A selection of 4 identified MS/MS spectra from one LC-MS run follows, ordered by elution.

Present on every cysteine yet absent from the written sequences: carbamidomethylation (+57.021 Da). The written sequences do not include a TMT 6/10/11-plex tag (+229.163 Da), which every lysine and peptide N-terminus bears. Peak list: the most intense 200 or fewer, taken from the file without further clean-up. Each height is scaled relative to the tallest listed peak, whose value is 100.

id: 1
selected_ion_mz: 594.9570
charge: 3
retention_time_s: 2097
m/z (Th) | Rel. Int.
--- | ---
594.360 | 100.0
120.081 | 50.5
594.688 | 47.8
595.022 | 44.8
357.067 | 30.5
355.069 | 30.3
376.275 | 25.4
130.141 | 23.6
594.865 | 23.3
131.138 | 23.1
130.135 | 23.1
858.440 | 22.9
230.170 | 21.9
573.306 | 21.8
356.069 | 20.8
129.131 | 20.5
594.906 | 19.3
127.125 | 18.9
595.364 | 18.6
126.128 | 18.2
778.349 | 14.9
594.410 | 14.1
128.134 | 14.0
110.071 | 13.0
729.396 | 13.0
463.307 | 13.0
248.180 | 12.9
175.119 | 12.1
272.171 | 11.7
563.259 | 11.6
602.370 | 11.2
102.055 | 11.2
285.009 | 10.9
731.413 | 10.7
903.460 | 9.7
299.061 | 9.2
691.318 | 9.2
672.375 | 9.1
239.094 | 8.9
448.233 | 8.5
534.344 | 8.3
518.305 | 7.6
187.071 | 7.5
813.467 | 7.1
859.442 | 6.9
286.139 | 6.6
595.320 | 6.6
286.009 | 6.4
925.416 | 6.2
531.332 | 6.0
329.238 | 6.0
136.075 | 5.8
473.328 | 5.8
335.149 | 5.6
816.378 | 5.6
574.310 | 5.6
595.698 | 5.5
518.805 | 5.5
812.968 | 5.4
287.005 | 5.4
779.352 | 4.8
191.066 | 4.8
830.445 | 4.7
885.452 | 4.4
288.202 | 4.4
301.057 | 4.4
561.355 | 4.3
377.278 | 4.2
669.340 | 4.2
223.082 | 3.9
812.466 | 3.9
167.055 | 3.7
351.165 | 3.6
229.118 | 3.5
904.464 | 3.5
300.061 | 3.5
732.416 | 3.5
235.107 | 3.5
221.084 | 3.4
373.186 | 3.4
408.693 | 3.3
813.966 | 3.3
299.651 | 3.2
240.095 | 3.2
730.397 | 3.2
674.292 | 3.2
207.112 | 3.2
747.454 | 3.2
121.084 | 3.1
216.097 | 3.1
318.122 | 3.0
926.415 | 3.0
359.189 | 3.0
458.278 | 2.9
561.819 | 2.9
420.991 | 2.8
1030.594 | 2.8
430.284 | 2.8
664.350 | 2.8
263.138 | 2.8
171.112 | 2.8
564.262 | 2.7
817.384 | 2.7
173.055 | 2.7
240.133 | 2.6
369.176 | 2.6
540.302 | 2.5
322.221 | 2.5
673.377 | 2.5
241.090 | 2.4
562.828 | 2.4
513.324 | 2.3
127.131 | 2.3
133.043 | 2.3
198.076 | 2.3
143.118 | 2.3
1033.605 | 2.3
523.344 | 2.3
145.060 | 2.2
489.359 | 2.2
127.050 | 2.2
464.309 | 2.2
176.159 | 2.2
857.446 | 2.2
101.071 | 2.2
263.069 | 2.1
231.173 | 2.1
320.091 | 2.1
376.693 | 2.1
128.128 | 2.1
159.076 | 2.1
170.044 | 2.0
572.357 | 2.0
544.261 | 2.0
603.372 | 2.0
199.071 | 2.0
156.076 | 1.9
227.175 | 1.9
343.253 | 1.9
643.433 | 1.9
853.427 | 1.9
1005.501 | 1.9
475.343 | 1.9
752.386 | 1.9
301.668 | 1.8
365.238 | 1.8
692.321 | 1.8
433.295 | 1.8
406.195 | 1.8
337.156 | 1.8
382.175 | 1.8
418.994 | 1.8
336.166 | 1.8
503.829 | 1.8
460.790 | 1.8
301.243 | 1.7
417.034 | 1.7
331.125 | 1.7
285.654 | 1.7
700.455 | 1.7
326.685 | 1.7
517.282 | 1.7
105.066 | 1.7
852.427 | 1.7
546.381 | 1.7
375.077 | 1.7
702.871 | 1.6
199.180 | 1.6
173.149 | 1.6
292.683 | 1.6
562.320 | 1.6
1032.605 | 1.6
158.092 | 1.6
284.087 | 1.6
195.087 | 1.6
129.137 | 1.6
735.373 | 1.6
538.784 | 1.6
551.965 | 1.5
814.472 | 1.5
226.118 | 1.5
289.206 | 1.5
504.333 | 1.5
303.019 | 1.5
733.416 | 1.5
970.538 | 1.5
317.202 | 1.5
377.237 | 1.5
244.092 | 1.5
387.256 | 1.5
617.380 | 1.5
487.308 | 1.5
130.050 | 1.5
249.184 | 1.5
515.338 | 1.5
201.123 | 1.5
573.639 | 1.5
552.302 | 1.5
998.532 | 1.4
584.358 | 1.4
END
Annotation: y1 +R (175.119); y2 +C (335.149); y3 +I (448.233); y4 +D (563.259); y5 +Q (691.318); y6 +S (778.349); y7 +F (925.416); b1 +V (329.238); b2 +E (458.278); b3 +D (573.306); b4 +V (672.375); b5 +G (729.396); b6 +E (858.440); b7 +F (1005.501); y1-NH3 (158.092); y2-NH3 (318.122); y5-NH3 (674.292); y5-H2O^2 (337.156); a1 (301.243); a2 (430.284); a6 (830.445); internal VGE (286.139); internal SQD (331.125); imm(Q) (101.071); imm(E) (102.055); imm(F) (120.081); imm(C(cam)) (133.043); tag ion (230.170); reporter (126.128); reporter (127.125); reporter (127.131); reporter (128.128); reporter (128.134); reporter (129.131); reporter (129.137); reporter (130.135); reporter (130.141); reporter (131.138); imm(F) iso1 (121.084); tag ion iso1 (231.173); y4 iso1 (564.262); b3 iso1 (574.310); b4 iso1 (673.377); y5 iso1 (692.321); b5 iso1 (730.397); y6 iso1 (779.352); b6 iso1 (859.442); y7 iso1 (926.415)
Likeliest peptide: VEDVGEFSQDICR
Assignment confidence: confident, 99%

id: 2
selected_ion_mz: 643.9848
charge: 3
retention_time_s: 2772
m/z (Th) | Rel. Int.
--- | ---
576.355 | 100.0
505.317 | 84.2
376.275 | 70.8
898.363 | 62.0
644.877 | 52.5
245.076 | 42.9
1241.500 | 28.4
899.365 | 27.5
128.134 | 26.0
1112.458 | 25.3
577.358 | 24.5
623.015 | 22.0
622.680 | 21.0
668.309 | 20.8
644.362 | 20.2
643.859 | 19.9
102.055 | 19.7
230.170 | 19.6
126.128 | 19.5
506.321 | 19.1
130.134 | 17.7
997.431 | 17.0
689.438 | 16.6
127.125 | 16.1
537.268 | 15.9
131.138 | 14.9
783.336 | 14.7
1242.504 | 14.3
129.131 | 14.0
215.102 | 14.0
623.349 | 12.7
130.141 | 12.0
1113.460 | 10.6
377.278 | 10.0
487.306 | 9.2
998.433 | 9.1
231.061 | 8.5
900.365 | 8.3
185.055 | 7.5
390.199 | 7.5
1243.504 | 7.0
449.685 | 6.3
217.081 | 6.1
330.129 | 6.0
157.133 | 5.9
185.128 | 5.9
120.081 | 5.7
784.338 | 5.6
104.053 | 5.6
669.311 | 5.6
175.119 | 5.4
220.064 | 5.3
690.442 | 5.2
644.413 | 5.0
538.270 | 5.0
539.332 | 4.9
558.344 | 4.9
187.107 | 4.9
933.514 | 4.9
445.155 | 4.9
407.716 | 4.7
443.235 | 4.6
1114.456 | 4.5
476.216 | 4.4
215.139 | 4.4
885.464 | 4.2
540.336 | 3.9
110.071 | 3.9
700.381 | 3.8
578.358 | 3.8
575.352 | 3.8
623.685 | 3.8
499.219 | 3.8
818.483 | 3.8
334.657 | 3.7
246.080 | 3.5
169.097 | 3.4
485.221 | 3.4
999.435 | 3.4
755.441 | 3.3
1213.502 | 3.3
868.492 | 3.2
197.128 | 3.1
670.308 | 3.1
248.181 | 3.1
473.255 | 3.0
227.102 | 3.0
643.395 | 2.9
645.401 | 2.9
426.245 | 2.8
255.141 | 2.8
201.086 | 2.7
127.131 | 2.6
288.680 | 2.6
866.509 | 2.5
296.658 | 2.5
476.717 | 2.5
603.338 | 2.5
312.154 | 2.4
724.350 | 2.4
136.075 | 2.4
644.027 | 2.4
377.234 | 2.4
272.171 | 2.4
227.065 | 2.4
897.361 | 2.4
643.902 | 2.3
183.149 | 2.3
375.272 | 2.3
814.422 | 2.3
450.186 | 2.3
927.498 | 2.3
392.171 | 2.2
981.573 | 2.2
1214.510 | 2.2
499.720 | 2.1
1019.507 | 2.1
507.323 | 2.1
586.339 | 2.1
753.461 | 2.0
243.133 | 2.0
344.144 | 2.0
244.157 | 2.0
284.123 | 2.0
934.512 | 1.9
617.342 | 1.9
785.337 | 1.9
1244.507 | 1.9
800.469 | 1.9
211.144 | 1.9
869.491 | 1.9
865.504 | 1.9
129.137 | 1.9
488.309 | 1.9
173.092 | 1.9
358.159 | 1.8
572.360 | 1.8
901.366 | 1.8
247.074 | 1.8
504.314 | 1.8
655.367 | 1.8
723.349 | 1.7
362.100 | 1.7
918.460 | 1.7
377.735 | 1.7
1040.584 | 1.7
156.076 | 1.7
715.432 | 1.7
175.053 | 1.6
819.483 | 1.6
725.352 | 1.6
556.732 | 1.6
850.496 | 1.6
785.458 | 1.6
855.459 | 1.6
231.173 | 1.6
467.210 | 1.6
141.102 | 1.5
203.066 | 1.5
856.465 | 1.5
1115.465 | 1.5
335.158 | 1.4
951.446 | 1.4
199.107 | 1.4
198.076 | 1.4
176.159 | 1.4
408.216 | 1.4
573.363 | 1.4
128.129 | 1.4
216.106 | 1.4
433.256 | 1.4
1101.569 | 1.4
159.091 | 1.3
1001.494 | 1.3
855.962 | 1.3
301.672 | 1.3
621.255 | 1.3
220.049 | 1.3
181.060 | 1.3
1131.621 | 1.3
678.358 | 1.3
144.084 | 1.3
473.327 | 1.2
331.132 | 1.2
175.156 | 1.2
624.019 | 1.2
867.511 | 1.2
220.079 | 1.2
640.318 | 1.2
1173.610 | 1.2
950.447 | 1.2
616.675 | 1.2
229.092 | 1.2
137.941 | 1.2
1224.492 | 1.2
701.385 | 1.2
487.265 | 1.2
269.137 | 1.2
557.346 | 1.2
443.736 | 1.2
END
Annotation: y1 +K (376.275); y2 +E (505.317); y3 +A (576.355); y3^2 (288.680); y4 +L (689.438); y5 +E (818.483); y6 +D (933.514); b1 +C (390.199); b2 +F (537.268); b3 +M (668.309); b4 +D (783.336); b5 +D (898.363); b6 +V (997.431); b7 +D (1112.458); b8 +E (1241.500); y2-H2O (487.306); y2-H2O^2 (244.157); y3-H2O (558.344); y5-H2O (800.469); a3 (640.318); a8 (1213.502); internal LA-CO (157.133); internal AE-CO (173.092); internal LA (185.128); internal DV-CO (187.107); internal AE (201.086); internal DD-CO (203.066); internal DV (215.102); internal EL-CO (215.139); internal DE-CO (217.081); internal DE-H2O (227.065); internal DD (231.061); internal EL (243.133); internal DE (245.076); internal MD (247.074); internal DDV (330.129); internal VDE (344.144); internal DEL (358.159); internal MDD (362.100); internal DDVD (445.155); imm(E) (102.055); imm(M) (104.053); imm(F) (120.081); tag ion (230.170); reporter (126.128); reporter (127.125); reporter (127.131); reporter (128.129); reporter (128.134); reporter (129.131); reporter (129.137); reporter (130.134); reporter (130.141); reporter (131.138); internal DV iso1 (216.106); tag ion iso1 (231.173); internal DE iso1 (246.080); internal DDV iso1 (331.132); y1 iso1 (377.278); y2-H2O iso1 (488.309); y2 iso1 (506.321); y2 iso2 (507.323); b2 iso1 (538.270); y3 iso1 (577.358); y3 iso2 (578.358); b3 iso1 (669.311); y4 iso1 (690.442); b4 iso1 (784.338); b4 iso2 (785.337); y5 iso1 (819.483); b5 iso1 (899.365); b5 iso2 (900.365); b5 iso3 (901.366); y6 iso1 (934.512); b6 iso1 (998.433); b6 iso2 (999.435); b7 iso1 (1113.460); b7 iso2 (1114.456); b7 iso3 (1115.465); a8 iso1 (1214.510); b8 iso1 (1242.504); b8 iso2 (1243.504); b8 iso3 (1244.507)
Likeliest peptide: CFMDDVDELAEK
Assignment confidence: confident, 99%

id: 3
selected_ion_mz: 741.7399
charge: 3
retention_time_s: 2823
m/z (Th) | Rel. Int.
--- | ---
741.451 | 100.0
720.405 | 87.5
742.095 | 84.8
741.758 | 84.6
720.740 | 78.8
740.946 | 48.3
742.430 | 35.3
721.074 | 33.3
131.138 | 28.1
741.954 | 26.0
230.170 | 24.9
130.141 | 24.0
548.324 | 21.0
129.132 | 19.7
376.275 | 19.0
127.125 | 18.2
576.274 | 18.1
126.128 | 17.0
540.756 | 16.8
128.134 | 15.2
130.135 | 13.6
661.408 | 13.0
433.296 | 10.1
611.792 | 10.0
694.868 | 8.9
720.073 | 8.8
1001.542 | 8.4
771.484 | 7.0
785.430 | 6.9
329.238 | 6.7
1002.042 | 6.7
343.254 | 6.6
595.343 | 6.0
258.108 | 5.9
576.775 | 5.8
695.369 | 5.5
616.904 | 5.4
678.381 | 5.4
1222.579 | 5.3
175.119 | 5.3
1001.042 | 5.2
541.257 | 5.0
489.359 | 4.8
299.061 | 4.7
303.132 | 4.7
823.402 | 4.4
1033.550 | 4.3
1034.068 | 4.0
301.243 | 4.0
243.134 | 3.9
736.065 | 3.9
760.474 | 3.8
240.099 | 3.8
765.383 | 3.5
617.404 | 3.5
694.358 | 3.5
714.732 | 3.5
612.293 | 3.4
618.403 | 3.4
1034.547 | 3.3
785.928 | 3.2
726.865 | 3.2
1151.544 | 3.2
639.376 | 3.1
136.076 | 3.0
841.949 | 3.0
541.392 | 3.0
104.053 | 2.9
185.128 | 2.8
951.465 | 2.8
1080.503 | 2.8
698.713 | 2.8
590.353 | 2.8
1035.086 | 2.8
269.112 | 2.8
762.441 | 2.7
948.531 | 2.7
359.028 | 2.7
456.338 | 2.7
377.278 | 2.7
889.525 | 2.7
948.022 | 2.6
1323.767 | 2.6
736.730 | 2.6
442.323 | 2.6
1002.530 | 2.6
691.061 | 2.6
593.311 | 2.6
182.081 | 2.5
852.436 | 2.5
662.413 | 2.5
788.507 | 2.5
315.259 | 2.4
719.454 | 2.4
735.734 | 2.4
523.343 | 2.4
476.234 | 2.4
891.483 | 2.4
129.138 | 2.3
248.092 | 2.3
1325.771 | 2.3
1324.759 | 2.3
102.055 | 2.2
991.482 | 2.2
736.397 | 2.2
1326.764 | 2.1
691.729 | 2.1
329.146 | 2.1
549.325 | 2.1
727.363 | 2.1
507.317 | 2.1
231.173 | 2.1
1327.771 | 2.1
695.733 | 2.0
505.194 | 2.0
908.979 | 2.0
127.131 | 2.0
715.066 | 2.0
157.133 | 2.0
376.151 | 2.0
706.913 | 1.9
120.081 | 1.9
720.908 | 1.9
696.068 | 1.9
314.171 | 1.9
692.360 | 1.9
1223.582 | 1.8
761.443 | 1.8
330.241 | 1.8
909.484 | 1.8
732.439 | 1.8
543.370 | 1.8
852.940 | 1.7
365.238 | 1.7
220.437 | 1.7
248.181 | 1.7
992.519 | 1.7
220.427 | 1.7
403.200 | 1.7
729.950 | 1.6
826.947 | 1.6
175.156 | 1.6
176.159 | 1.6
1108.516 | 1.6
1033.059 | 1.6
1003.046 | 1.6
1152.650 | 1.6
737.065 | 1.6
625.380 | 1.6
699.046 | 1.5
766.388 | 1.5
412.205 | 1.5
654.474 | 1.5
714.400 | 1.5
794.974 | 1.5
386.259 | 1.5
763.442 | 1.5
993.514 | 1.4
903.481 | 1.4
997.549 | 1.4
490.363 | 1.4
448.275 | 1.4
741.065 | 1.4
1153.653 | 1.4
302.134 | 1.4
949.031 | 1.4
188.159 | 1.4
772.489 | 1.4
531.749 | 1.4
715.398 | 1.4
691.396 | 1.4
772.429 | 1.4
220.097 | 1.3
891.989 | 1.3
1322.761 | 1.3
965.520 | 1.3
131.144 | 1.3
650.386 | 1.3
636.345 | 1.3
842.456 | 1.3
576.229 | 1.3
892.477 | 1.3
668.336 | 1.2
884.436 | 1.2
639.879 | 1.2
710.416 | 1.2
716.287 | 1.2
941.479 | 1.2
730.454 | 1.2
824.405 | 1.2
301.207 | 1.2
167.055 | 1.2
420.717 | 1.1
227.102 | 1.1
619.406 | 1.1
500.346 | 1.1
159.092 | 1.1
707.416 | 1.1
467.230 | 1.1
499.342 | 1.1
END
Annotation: y1 +K (376.275); y2 +G (433.296); b3 +SFE (593.311); b4 +T (694.358); b5 +E (823.402); b6 +Q (951.465); b7 +E (1080.503); b8 +A (1151.544); b9 +A (1222.579); precursor-H2O^3 (735.734); precursor-NH3^3 (736.065); imm(E) (102.055); imm(F) (120.081); tag ion (230.170); reporter (126.128); reporter (127.125); reporter (127.131); reporter (128.134); reporter (129.132); reporter (129.138); reporter (130.135); reporter (130.141); reporter (131.138); reporter (131.144); tag ion iso1 (231.173); y1 iso1 (377.278); precursor-NH3^3 iso1 (736.397); precursor-NH3^3 iso2 (736.730); precursor-NH3^3 iso3 (737.065); b5 iso1 (824.405); b9 iso1 (1223.582)
Likeliest peptide: SFETEQEAALEVLNGK
Assignment confidence: fairly confident, 90%
Apparently also in the isolation window: VGLFDTELK [z=2] - b2 (386.259); y2 (489.359); b3 (499.342); y3 (618.403); y4 (719.454); b5 (761.443)

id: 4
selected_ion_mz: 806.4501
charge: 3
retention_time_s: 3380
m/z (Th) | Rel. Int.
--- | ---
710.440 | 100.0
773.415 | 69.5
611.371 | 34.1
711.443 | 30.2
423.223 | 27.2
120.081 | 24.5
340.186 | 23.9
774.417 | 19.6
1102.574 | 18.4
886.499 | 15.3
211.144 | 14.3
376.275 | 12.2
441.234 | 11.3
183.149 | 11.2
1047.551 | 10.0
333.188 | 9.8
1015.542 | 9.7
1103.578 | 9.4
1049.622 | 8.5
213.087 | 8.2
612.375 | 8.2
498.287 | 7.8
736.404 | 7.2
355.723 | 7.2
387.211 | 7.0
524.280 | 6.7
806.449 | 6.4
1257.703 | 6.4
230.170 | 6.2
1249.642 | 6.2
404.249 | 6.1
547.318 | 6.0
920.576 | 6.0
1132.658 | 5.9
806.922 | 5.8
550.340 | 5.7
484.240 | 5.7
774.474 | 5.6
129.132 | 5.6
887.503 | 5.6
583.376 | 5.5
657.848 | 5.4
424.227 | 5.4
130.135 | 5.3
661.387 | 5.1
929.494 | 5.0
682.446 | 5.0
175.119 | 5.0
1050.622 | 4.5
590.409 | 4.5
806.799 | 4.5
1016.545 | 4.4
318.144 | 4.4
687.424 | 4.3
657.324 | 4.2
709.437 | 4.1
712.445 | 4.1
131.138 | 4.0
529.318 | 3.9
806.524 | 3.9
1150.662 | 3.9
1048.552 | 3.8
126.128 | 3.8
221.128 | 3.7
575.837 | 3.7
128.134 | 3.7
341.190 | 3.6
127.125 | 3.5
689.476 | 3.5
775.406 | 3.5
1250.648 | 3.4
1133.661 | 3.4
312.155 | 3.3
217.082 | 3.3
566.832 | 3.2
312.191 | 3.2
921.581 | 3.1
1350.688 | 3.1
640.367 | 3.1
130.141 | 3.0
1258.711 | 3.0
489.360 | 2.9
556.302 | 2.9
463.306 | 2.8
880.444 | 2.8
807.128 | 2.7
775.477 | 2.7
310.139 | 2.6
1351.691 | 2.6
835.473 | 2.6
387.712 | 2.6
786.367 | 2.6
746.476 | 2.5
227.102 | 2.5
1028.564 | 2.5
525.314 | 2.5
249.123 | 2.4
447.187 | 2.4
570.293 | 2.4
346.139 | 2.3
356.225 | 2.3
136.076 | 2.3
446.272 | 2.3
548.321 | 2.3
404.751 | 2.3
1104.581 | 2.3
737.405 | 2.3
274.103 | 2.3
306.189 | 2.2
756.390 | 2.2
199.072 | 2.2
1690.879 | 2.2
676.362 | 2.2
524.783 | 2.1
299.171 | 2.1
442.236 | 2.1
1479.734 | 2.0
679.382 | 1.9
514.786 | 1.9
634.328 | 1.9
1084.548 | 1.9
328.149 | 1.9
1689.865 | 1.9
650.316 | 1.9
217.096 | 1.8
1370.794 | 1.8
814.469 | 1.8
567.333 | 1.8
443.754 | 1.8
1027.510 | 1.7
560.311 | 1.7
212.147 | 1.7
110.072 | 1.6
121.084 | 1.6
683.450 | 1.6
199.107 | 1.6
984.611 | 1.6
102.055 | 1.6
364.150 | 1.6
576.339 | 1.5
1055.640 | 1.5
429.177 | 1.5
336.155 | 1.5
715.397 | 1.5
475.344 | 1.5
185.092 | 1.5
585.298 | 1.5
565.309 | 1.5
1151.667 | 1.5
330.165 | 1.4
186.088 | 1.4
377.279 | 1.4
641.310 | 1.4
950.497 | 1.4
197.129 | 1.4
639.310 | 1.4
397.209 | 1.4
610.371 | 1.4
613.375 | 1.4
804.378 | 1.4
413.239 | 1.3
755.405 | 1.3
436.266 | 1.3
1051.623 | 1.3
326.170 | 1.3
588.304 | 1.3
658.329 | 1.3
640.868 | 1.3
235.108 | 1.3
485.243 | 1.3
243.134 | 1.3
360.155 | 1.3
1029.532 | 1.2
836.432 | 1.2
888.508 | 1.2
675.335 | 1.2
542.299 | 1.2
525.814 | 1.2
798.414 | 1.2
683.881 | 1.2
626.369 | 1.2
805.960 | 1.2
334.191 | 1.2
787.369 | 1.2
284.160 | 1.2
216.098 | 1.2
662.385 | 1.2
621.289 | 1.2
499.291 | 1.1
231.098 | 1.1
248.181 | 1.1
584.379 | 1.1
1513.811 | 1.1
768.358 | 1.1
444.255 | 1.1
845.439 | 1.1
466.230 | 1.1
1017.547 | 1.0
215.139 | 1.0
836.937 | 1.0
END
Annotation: y1 +K (376.275); y2 +S (463.306); y3 +S (550.340); y4 +E (679.382); y5 +G (736.404); y6 +V (835.473); y7 +D (950.497); y8 +P (1047.551); y8^2 (524.280); b4 (661.387); b5 +I (774.474); b7 +PL (984.611); b10 +TGD (1257.703); b11 +I (1370.794); y8-H2O (1029.532); a5 (746.476); precursor^3 (806.449); imm(E) (102.055); imm(F) (120.081); tag ion (230.170); reporter (126.128); reporter (127.125); reporter (128.134); reporter (129.132); reporter (130.135); reporter (130.141); reporter (131.138); imm(F) iso1 (121.084); y1 iso1 (377.279); y8^2 iso1 (524.783); b4 iso1 (662.385); y5 iso1 (737.405); b5 iso1 (775.477); y8 iso1 (1048.552); b10 iso1 (1258.711)
Likeliest peptide: IGFNIPLTGDIPDVGESSK
Assignment confidence: fairly confident, 90%

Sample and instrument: Sample species: Oceanidesulfovibrio marinus. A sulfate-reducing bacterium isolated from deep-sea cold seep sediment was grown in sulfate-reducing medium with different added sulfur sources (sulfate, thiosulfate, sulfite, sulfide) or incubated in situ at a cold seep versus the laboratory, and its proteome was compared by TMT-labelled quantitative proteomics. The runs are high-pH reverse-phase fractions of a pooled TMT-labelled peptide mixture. The sample: run type: fraction series; strain: CS1; material: cells. Digestion was done with trypsin. Run on Q Exactive Plus, fragmented with HCD.